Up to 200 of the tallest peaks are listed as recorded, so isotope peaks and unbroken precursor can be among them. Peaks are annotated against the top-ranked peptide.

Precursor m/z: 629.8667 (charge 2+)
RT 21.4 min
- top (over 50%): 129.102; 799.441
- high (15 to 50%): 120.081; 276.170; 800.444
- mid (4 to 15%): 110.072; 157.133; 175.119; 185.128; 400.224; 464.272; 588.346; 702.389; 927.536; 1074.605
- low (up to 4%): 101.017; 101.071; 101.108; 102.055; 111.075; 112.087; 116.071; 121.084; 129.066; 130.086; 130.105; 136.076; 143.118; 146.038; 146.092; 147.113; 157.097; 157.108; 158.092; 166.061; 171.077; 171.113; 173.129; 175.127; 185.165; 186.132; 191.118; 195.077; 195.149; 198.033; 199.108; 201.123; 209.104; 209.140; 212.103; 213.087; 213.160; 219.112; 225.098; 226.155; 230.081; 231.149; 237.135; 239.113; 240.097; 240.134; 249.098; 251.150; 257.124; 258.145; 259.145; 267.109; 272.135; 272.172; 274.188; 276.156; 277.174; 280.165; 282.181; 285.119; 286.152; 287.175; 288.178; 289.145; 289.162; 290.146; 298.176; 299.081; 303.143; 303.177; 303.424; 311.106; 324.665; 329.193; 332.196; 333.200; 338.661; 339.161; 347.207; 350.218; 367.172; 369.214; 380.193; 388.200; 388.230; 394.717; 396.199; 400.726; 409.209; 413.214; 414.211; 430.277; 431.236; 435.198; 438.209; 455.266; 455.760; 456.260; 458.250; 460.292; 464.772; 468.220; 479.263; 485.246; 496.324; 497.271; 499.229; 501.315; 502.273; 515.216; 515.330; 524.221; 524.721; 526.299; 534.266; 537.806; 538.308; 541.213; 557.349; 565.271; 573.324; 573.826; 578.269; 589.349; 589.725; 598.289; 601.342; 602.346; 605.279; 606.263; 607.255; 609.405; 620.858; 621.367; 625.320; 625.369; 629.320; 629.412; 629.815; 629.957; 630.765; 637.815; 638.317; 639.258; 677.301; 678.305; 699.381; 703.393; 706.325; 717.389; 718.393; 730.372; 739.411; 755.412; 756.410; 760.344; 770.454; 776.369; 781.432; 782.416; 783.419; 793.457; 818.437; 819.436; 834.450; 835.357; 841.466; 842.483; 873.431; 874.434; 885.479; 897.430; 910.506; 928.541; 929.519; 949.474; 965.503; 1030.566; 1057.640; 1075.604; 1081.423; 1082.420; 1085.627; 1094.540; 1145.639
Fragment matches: Imm-Q 101.071 | Imm-K 101.108 | Imm-R-NH3 112.087 | Imm-F 120.081 | Imm-F M+1 121.084 | internal VA-CO 143.118 | y1-H2O 157.108 | a2 157.133 | y1-NH3 158.092 | internal VA 171.113 | internal TV-CO 173.129 | y1 175.119 | b2 185.128 | b2 M+1 186.132 | internal AF-CO 191.118 | internal PT 199.108 | internal TV 201.123 | internal AF 219.112 | internal KP 226.155 | internal QQ 257.124 | internal FK 276.170 | internal FK M+1 277.174 | internal PTV-H2O 280.165 | y2-NH3 286.152 | internal PTV 298.176 | y2 303.177 | b3 332.196 | b3 M+1 333.200 | internal AFK 347.207 | internal PTVA 369.214 | y7++ 400.224 | y7++ M+1 400.726 | y3-NH3 414.211 | y3 431.236 | y8-H2O++ 455.266 | y8-NH3++ 455.760 | y8-NH3++ M+1 456.260 | b4 460.292 | y8++ 464.272 | y8++ M+1 464.772 | y4-NH3 485.246 | internal PTVAQ 497.271 | y4 502.273 | y9++ 537.806 | y9++ M+1 538.308 | b5 557.349 | y10++ 573.324 | y10++ M+1 573.826 | y5 601.342 | y5 M+1 602.346 | precursor-H2O++ 620.858 | y6 702.389 | y6 M+1 703.393 | y7-H2O 781.432 | y7-NH3 782.416 | y7-NH3 M+1 783.419 | y7 799.441 | y7 M+1 800.444 | y8-NH3 910.506 | y8 927.536 | y8 M+1 928.541 | y9 1074.605 | y9 M+1 1075.604 | y10 1145.639
Peptide: IAFKPTVAQQR
Certainty: firm
Chemical formula: C57H95N17O15
Theoretical neutral mass: 1257.7194 Da
Mass error: -0.4 ppm
Matched intensity: 60%
Bond coverage: 10 of 10
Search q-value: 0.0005
Neutral mass: 1257.719 Da
Specificity: one end was not made by the enzyme

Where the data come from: Enzymatic digestion was performed using trypsin. Acquisition was done on Q Exactive HF-X.